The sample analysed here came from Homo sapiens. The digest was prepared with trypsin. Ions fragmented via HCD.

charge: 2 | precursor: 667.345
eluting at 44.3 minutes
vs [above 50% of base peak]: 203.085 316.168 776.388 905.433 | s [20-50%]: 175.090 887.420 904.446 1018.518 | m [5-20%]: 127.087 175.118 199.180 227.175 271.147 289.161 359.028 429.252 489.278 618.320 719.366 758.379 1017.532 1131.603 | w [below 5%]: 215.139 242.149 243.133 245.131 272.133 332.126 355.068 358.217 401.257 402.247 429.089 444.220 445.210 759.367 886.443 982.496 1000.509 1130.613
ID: AMLLQGTESLNR via the M+1 peak [0.50] / AMLLQ[+0.9840]GTESLNR [0.35]
Deamidation and a 13C precursor both add about 1 Da.
Measured neutral mass: 1332.675 Da (M+1 peak)
Peak annotations (first sequence): a2 at 175.09; y1 at 175.12; int. LL-CO at 199.18; b2 at 203.09; int. LL at 227.18; int. LQ at 242.15; int. ML at 245.13; y2-NH3 at 272.13; y2 at 289.16; b3 at 316.17; int. MLL at 358.22; a4 at 401.26; y3 at 402.25; b4 at 429.25; y4 at 489.28; y5 at 618.32; y6 at 719.37; y7-H2O at 758.38; y7-NH3 at 759.37; y7 at 776.39; y8-H2O at 886.44; y8-NH3 at 887.42; y8 at 904.45; y9-NH3 at 1000.51; y9 at 1017.53; y10 at 1130.61